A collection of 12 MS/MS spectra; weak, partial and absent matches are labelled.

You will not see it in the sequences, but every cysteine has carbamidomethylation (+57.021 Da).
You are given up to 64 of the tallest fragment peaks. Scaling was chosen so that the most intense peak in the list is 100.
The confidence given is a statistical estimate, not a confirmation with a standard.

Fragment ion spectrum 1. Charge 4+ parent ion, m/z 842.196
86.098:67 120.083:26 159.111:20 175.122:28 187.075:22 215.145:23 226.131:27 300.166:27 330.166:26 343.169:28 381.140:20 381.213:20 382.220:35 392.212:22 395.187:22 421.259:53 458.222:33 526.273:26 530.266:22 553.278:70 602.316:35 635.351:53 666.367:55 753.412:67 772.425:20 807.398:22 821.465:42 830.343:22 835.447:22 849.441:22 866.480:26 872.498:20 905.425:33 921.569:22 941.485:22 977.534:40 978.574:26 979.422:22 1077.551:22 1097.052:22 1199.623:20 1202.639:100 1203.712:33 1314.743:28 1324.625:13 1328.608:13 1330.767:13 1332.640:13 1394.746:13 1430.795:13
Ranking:
- M(ox)LSQPYLLDPSITLGQYVQPQGVSVVDFVR | possible, 60%
- something unlisted | possible, 40%
Interpreted peaks: 175.122 (y1); 421.259 (y3); 635.351 (y5); 821.465 (y7); 977.534 (y9); 1202.639 (y11); 86.098 (immonium L/I); 120.083 (immonium F)

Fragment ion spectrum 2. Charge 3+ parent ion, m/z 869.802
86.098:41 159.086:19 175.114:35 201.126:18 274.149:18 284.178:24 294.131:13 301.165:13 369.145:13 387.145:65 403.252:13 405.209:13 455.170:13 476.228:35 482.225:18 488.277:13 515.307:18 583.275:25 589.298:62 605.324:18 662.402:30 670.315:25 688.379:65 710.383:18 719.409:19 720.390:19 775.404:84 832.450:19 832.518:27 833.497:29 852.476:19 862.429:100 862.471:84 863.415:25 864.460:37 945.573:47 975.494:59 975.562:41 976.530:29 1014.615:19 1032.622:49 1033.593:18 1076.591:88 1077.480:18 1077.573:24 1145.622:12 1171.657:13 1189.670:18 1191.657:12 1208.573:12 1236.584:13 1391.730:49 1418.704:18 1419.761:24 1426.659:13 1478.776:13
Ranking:
- KVSSLFGILSPSSDLTLSSVLWDR | confident, 99%
Chemical formula: C118H191N29O37
Intensity explained: 43%
Interpreted peaks: 476.228 (y3); 589.298 (y4); 688.379 (y5); 775.404 (y6); 862.429 (y7); 1076.591 (y9); 1189.670 (y10); 1391.730 (y12); 1478.776 (y13); 719.409 (b7); 945.573 (b9); 1032.622 (b10); 1171.657 (y10-H2O); 1014.615 (b10-H2O); 201.126 (internal-SL); 86.098 (immonium L/I)

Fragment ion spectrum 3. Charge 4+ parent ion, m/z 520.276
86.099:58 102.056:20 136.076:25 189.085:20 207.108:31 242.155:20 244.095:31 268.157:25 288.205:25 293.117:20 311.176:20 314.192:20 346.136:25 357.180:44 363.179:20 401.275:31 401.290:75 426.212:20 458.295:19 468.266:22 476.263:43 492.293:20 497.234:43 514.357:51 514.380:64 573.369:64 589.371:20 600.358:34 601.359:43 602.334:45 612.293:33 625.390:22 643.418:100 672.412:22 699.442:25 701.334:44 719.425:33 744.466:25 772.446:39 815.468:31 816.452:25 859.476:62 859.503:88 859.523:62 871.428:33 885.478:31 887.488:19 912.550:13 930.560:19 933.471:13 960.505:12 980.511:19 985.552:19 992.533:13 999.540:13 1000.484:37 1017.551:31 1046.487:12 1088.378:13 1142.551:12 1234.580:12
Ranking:
- HAPGLIAALAYETANFYQK | probable, 90%
Chemical formula: C97H144N24O27
Intensity explained: 15%
Interpreted peaks: 871.428 (y7); 1000.484 (y8); 1234.580 (y10); 363.179 (b4); 476.263 (b5); 701.334 (y12-NH3^2); 86.099 (immonium L/I); 102.056 (immonium E); 136.076 (immonium Y)

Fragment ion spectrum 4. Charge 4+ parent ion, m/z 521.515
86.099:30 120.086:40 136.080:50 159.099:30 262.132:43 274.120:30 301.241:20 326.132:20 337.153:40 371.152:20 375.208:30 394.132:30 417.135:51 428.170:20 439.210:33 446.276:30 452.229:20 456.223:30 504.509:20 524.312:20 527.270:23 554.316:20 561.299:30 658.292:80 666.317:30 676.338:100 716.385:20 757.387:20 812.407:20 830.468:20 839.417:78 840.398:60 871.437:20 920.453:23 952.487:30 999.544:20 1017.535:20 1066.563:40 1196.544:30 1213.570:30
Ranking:
- ATEPQMVLFNLYDDWLK | probable, 90%
Chemical formula: C97H143N21O28S
Intensity explained: 29%
Interpreted peaks: 446.276 (y3); 561.299 (y4); 676.338 (y5); 952.487 (y7); 1213.570 (y9); 658.292 (b6); 1196.544 (y9-NH3); 716.385 (internal-PQMVLF); 86.099 (immonium L/I)

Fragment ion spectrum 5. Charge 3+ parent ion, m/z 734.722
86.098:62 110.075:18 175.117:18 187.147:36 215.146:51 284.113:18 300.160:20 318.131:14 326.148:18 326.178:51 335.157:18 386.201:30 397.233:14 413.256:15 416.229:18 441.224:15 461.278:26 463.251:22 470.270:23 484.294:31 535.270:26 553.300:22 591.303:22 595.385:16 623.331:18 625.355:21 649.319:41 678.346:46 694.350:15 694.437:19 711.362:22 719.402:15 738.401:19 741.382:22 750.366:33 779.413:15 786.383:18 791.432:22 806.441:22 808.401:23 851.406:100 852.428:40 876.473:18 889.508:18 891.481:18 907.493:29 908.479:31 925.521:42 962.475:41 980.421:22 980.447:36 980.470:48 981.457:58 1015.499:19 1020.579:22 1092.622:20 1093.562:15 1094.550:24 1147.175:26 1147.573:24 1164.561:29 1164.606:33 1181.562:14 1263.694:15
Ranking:
- TLSNPLDLALALETTNSLCR | probable, 90%
Chemical formula: C93H160N26O33S
Intensity explained: 28%
Interpreted peaks: 175.117 (y1); 535.270 (y4); 649.319 (y5); 750.366 (y6); 851.406 (y7); 980.447 (y8); 1164.561 (y10); 741.382 (b7); 907.493 (b9-H2O); 908.479 (b9-NH3); 1020.579 (b10-H2O); 187.147 (a2); 86.098 (immonium L/I)

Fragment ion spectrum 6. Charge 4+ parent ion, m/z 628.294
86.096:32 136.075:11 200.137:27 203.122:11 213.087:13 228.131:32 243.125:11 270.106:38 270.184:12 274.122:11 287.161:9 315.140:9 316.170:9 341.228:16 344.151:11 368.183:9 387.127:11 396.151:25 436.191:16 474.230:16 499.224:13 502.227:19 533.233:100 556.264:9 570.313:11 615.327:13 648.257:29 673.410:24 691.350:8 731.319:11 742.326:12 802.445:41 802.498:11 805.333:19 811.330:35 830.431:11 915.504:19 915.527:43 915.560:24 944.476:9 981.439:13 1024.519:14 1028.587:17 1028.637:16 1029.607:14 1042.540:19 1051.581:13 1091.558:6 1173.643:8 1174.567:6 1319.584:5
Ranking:
- VLECLASGIVMPDGSGIYDPCEK | probable, 90%
Chemical formula: C107H172N26O37S3
Intensity explained: 35%
Interpreted peaks: 436.191 (y3); 533.233 (y4); 648.257 (y5); 811.330 (y6); 981.439 (y8); 502.227 (b4); 615.327 (b5); 1042.540 (b10); 270.106 (internal-PDG); 86.096 (immonium L/I); 136.075 (immonium Y)

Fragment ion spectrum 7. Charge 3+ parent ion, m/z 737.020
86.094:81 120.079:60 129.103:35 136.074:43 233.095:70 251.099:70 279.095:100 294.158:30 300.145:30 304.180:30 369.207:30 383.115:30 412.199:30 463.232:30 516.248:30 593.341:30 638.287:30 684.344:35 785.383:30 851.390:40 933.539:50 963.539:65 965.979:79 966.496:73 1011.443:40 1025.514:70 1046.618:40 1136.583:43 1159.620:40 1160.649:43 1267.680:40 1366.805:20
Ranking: unidentified

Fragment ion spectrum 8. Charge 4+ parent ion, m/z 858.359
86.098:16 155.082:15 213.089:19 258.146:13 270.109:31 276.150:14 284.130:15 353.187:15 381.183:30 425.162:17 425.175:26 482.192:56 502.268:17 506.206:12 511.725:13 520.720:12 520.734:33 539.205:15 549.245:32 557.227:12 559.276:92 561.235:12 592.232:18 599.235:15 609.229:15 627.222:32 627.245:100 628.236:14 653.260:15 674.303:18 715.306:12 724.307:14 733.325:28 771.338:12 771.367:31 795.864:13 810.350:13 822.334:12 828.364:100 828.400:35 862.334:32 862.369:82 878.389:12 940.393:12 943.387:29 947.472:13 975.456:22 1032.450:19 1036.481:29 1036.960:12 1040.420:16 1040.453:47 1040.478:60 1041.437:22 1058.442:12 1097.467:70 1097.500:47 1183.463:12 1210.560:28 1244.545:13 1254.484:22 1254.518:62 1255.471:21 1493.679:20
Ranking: unidentified

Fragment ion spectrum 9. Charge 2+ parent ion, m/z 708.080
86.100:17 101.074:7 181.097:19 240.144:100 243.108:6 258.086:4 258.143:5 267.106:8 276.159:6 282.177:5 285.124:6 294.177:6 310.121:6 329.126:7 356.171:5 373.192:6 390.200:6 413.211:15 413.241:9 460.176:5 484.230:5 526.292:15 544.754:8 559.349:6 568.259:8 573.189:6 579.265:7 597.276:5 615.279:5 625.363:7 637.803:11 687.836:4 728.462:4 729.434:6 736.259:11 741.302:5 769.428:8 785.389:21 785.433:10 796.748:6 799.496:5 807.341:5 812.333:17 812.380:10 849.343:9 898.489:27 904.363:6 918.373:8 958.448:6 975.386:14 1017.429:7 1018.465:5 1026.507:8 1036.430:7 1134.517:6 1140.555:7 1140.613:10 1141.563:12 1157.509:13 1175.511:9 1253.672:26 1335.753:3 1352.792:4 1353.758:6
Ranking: unidentified

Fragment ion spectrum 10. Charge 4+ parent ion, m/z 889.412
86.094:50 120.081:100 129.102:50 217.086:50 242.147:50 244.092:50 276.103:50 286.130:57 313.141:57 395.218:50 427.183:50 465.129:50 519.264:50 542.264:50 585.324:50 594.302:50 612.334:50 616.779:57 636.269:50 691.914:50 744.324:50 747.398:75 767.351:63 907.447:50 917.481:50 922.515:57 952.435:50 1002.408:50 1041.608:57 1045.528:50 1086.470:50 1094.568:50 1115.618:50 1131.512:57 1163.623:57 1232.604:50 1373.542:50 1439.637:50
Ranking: no confident match

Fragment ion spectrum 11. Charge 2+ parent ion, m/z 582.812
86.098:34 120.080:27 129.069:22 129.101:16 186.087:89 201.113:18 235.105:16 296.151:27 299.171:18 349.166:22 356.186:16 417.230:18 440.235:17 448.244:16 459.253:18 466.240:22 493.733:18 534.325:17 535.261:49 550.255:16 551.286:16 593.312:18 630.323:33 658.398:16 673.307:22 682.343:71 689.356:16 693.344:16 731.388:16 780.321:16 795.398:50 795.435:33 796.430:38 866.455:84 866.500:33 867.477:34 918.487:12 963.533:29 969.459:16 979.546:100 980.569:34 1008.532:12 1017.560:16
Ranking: no confident match

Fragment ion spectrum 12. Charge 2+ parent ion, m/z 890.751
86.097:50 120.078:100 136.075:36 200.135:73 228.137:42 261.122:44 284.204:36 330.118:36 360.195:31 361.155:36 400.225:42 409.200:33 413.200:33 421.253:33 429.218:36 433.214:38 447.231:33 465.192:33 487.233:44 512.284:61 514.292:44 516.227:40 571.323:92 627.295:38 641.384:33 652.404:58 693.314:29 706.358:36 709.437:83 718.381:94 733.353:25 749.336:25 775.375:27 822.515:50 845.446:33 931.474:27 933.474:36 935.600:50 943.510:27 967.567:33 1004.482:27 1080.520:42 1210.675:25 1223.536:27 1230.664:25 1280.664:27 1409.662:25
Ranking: no confident match

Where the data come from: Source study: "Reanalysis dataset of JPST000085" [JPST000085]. The biological source of the sample is Homo sapiens. Enzyme: trypsin. Instrument of acquisition: TripleTOF 5600.